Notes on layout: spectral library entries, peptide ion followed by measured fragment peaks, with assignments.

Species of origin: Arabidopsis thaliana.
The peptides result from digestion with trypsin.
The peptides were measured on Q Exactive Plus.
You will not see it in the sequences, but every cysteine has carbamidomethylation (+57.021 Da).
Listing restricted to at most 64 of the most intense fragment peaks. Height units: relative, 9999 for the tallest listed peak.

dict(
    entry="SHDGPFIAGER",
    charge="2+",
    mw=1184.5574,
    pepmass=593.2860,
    peakList=[
    (102.0554, 206, "immonium E"),
    (110.0711, 1938, "immonium H"),
    (115.0867, 188),
    (120.0803, 682, "immonium F"),
    (127.0867, 200, "GP-28 internal"),
    (129.1027, 2178),
    (130.0866, 438),
    (133.0423, 242),
    (136.0756, 1976),
    (145.0969, 197),
    (147.1121, 864),
    (152.0821, 476),
    (155.0812, 260, "GP internal"),
    (158.0918, 387, "y1-17"),
    (166.0608, 691),
    (167.0924, 676),
    (171.1117, 233),
    (175.1194, 2158, "y1"),
    (179.0919, 578),
    (180.0758, 238),
    (185.1287, 183, "IA internal"),
    (187.1080, 276),
    (195.0877, 843),
    (197.1036, 1911, "a2"),
    (197.1271, 201),
    (201.1219, 335),
    (207.0878, 633, "b2-18"),
    (208.0723, 1900),
    (225.0962, 9999, "b2"),
    (230.1119, 200),
    (235.0820, 324),
    (249.1579, 590),
    (252.1099, 501),
    (253.0910, 750, "HD internal"),
    (277.1545, 166),
    (322.1164, 943, "b3-18"),
    (338.1084, 828),
    (340.1228, 2837, "b3"),
    (355.0696, 329),
    (361.1814, 554, "y3"),
    (397.1428, 619, "b4"),
    (415.1902, 194, "y4-17"),
    (432.2197, 1141, "y4"),
    (480.7506, 224),
    (486.2669, 175, "PFIAG internal"),
    (510.2599, 184),
    (540.7660, 229, "y10-18^2"),
    (545.3055, 453, "y5"),
    (549.7629, 1098, "y10^2"),
    (550.2761, 713),
    (566.7635, 726),
    (574.2664, 305),
    (576.2772, 218),
    (584.2795, 280, "p-18^2"),
    (641.2745, 185, "b6"),
    (692.3683, 372, "y6"),
    (754.3528, 255, "b7"),
    (789.4174, 1836, "y7"),
    (820.4343, 259),
    (829.4205, 246, "y8-17"),
    (846.4446, 5673, "y8"),
    (943.4598, 371, "y9-18"),
    (961.4690, 6518, "y9"),
    (962.4877, 2429)
]
)
Confidence in the match: 0.99

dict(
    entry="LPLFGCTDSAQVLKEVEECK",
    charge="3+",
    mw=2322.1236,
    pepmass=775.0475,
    peakList=[
    (101.0706, 1136, "immonium Q"),
    (102.0553, 884, "immonium E"),
    (110.0709, 772),
    (120.0800, 5595, "immonium F"),
    (129.1022, 8549, "y1-18"),
    (130.0862, 1603, "y1-17"),
    (133.0419, 1019, "immonium C(cam)"),
    (136.0752, 3423),
    (147.1116, 2903, "y1"),
    (159.0913, 995),
    (171.1472, 751),
    (173.1273, 831),
    (175.1187, 2822),
    (183.1490, 8837, "a2"),
    (185.1644, 1053),
    (187.1443, 893),
    (199.1808, 795),
    (201.1214, 1467, "EV-28 internal"),
    (211.1428, 9999, "b2"),
    (215.1356, 1169),
    (226.1175, 726),
    (228.1337, 696, "QV internal"),
    (229.1166, 709, "EV internal"),
    (233.1646, 1183, "LF-28 internal"),
    (242.1849, 1091, "LK internal"),
    (243.1307, 787),
    (261.1580, 798, "LF internal"),
    (300.1185, 824),
    (304.1584, 826),
    (307.1392, 3684, "y2"),
    (324.2254, 2342, "b3"),
    (358.2107, 1783, "PLF internal"),
    (418.1745, 715, "y3-18"),
    (436.1855, 1172, "y3"),
    (443.3043, 1022),
    (471.2939, 1091, "b4"),
    (565.2167, 1083, "y4"),
    (664.2916, 968, "y5"),
    (709.3466, 996),
    (719.3416, 1129),
    (737.3546, 2015),
    (738.3398, 781),
    (793.3446, 2021, "y6"),
    (794.3301, 720),
    (818.8947, 749),
    (838.3916, 1161),
    (897.4738, 899),
    (898.4252, 768, "y15^2"),
    (921.4169, 2384, "y7"),
    (926.9103, 2512, "y16^2"),
    (927.9285, 1881),
    (948.9813, 2044),
    (949.4613, 861),
    (951.4850, 905),
    (1000.4501, 4033, "y17^2"),
    (1034.5034, 1997, "y8"),
    (1057.0187, 1097, "y18^2"),
    (1057.4994, 1961),
    (1079.4985, 984),
    (1133.5698, 1245, "y9"),
    (1190.5406, 701, "b11"),
    (1194.5619, 710),
    (1309.5630, 1911),
    (1310.5948, 962)
]
)
Confidence in the match: 0.99

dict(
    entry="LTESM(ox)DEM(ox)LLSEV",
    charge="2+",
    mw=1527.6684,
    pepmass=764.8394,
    peakList=[
    (101.0705, 1376),
    (102.0548, 2934, "immonium E"),
    (110.0706, 1401),
    (118.0856, 1398, "y1"),
    (120.0798, 6279),
    (129.1021, 5825),
    (130.0861, 1149),
    (136.0750, 6840),
    (143.1175, 1343),
    (147.1115, 2531),
    (155.0798, 779),
    (159.0910, 995),
    (169.1320, 1055),
    (171.0751, 1247),
    (171.1111, 1282),
    (173.1266, 1142),
    (175.1186, 2727),
    (183.1111, 5043),
    (183.1479, 915),
    (185.0900, 799),
    (185.1642, 1181),
    (187.1415, 1549, "a2"),
    (189.0849, 4577),
    (193.0961, 1958),
    (197.1263, 2276, "b2-18"),
    (199.0699, 1841),
    (199.1793, 863),
    (200.1370, 1191),
    (201.0862, 2009),
    (201.1213, 4377),
    (213.0844, 950),
    (215.1356, 1720, "b2"),
    (217.0797, 9999),
    (221.0904, 2524),
    (228.1333, 928),
    (229.1174, 7826, "y2-18"),
    (244.1631, 2033),
    (247.1273, 793, "y2"),
    (306.2172, 1252),
    (312.1524, 875),
    (316.1510, 1166, "y3-18"),
    (320.1595, 1260),
    (326.1654, 737, "b3-18"),
    (334.1573, 1795, "y3"),
    (392.1066, 911, "M(ox)DE internal"),
    (485.1770, 1885),
    (541.3264, 936),
    (657.9029, 918),
    (660.3798, 1958),
    (663.3484, 1102),
    (693.2636, 738),
    (699.4027, 1150),
    (822.2952, 985),
    (928.4482, 795),
    (951.3373, 1393, "b8-18"),
    (969.3490, 3186, "b8"),
    (1005.6170, 942),
    (1061.5670, 1296),
    (1062.5466, 922),
    (1064.4019, 1174),
    (1065.4363, 754),
    (1082.4320, 1983, "b9"),
    (1088.5486, 893),
    (1208.6339, 1261)
]
)
Confidence in the match: 0.99

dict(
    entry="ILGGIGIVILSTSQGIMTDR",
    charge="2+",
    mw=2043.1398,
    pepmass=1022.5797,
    peakList=[
    (120.0803, 4619),
    (129.1028, 2306),
    (136.0757, 2888),
    (143.1181, 1546),
    (147.1122, 1136),
    (175.1194, 5732, "y1"),
    (183.1497, 1665),
    (199.1801, 4167, "a2"),
    (200.1385, 1806),
    (211.1436, 1097),
    (213.1602, 1291, "IV internal"),
    (215.1401, 1049),
    (227.1738, 2702, "b2"),
    (228.1348, 3984, "LGG internal"),
    (233.1651, 1786),
    (242.1503, 1396),
    (261.1588, 2303),
    (270.1812, 1684, "GIV internal"),
    (284.1970, 1880, "b3"),
    (285.1538, 2680, "GGIG internal"),
    (290.1468, 1334, "y2"),
    (296.1936, 1328),
    (313.2237, 3647, "a4"),
    (341.2150, 6586, "b4"),
    (353.2167, 1051),
    (370.2447, 3166),
    (383.2685, 1791, "IGIV internal"),
    (391.1902, 2020, "y3"),
    (398.2409, 5009),
    (409.2771, 2312),
    (419.1915, 1169),
    (426.3083, 2661, "a5"),
    (454.3075, 1153, "b5"),
    (466.2979, 2073),
    (469.3106, 1311),
    (483.3317, 4255, "a6"),
    (493.3102, 1163, "b6-18"),
    (497.3071, 2196),
    (511.3225, 7065, "b6"),
    (522.2289, 3137, "y4"),
    (553.3639, 1112),
    (579.3870, 1592),
    (582.4017, 1472),
    (596.4114, 2510, "a7"),
    (606.3965, 1107, "b7-18"),
    (610.3965, 4238),
    (624.4151, 2275, "b7"),
    (672.4019, 1200),
    (692.3440, 2863, "y6"),
    (695.4722, 1113),
    (705.4603, 1634, "b8-18"),
    (723.4849, 4074, "b8"),
    (820.3869, 1130, "y7"),
    (836.5620, 2257, "b9"),
    (907.4194, 2719, "y8"),
    (1008.4875, 3659, "y9"),
    (1095.5248, 8783, "y10"),
    (1208.5963, 9999, "y11"),
    (1321.6621, 9716, "y12"),
    (1420.7469, 9193, "y13"),
    (1422.7389, 2491),
    (1590.8445, 6689, "y15"),
    (1591.8718, 3657),
    (1592.8212, 1622)
]
)
Confidence in the match: 0.99